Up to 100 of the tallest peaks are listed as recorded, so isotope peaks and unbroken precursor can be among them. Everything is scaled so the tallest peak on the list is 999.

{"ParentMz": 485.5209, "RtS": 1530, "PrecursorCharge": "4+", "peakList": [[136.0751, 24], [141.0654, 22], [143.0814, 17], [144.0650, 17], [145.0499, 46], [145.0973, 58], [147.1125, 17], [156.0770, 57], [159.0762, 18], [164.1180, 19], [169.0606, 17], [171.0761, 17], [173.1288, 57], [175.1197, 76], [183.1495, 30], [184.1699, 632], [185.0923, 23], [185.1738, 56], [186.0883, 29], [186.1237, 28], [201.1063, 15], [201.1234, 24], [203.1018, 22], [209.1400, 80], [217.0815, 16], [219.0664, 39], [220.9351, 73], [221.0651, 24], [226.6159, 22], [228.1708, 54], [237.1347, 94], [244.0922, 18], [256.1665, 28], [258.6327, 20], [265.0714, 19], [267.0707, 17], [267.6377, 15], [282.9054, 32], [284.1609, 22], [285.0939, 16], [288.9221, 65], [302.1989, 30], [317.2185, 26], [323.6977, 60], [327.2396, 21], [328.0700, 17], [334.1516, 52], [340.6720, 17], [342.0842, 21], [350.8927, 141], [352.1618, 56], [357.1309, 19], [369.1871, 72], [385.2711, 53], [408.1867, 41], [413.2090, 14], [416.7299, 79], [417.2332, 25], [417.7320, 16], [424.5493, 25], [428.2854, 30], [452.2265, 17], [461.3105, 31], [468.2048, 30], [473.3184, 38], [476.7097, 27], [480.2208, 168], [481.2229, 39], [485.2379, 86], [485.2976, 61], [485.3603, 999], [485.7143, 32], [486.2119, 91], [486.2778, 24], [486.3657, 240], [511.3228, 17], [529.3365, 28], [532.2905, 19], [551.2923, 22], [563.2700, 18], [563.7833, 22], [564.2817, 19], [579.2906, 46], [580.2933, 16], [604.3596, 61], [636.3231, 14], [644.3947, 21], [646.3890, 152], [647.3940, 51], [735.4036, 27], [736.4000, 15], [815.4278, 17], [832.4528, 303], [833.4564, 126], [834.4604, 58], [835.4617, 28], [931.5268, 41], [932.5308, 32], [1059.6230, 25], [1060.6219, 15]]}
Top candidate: HVDQVTTVKVPMMKRLG
Confidence: 0.99
PTMs: none; Elemental formula: C84H147N25O23S2; Theoretical neutral mass: 1938.0543 Da; Precursor error: +0.1 ppm; Cleavages seen: 12 of 16; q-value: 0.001; From protein: Alpha-1-antitrypsin (SERPINA1, P01009); Protein positions: 233-249; Organism: Homo sapiens; Measured neutral mass: 1938.054 Da; Stretches of unproven order: H1-V2, T7-V8, R15-G17
Identified fragments: 209.1400 (a2), 237.1347 (b2), 327.2396 (internal VKV), 334.1516 (b3-H2O), 340.6720 (b6^2), 352.1618 (b3), 416.7299 (y7^2), 417.2332 (y7^2 iso1), 417.7320 (y7^2 iso2), 428.2854 (internal TVKV), 452.2265 (a4), 473.3184 (y4), 480.2208 (b4), 481.2229 (b4 iso1), 532.2905 (b14^3), 551.2923 (a5), 579.2906 (b5), 580.2933 (b5 iso1), 604.3596 (y5), 735.4036 (y6), 815.4278 (y7-NH3), 832.4528 (y7), 833.4564 (y7 iso1), 834.4604 (y7 iso2), 835.4617 (y7 iso3), 931.5268 (y8), 932.5308 (y8 iso1), 1059.6230 (y9), 1060.6219 (y9 iso1)

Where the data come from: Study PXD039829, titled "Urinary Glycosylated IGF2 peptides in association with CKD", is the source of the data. The analysed material came from Homo sapiens. The peptides were not produced by a protease digestion step.